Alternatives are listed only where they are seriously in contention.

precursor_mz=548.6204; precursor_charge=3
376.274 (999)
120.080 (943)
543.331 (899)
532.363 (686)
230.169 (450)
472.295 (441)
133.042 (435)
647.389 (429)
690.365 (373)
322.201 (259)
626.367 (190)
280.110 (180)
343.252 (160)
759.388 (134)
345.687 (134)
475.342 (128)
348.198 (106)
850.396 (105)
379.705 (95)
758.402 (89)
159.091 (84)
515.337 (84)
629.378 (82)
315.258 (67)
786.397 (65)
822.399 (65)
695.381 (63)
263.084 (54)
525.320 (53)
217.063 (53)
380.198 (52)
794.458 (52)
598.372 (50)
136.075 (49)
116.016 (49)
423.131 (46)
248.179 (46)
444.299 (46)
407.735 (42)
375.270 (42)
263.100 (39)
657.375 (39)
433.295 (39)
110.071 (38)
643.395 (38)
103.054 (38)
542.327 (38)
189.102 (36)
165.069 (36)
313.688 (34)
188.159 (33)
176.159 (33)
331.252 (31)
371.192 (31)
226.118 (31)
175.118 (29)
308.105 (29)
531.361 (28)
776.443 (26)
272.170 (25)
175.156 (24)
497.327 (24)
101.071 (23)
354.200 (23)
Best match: (+229.16)-LEAM(+15.99)C(+57.02)FDGVK(+229.16)
Confidence in the match: confident, 99%
Also possible: nothing close
Mods: a TMT 6/10/11-plex tag on the N-terminus, oxidation on M4, carbamidomethylation on C5 and a TMT 6/10/11-plex tag on K10
Chemical formula: C66[13C]8H120N14[15N]2O21S2
Calculated monoisotopic mass: 1642.8464 Da
Explained intensity: 77%
Backbone bonds with an ion: 9 of 9
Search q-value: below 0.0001
Ion assignments:
ion	m/z
immonium F	120.080
immonium C(cam)	133.042
whole tag	230.169
int FD	263.100
int C(+57.02)F-CO	280.110
int C(+57.02)F	308.105
a(1)	315.258
b(1)	343.252
y(1)	376.274
int C(+57.02)FD	423.131
a(2)	444.299
b(2)	472.295
y(2)	475.342
a(3)	515.337
b(3)-H2O	525.320
y(3)	532.363
b(3)	543.331
b(4)-CH4SO	626.367
y(4)-H2O	629.378
y(4)	647.389
b(4)	690.365
y(5)-H2O	776.443
b(5)-CH4SO	786.397
y(5)	794.458
a(5)	822.399
b(5)	850.396

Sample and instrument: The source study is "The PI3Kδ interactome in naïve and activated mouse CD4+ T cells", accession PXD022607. Species of origin: Mus musculus. Sample conditions: material: CD4+ T cell blasts; extract: streptavidin affinity purification; mixed: p110δ-AviTag vs control pull-down, unstimulated vs TCR-stimulated. Protein digestion was performed with trypsin. Mass spectrometer: Q Exactive Plus. Fragmentation method: HCD.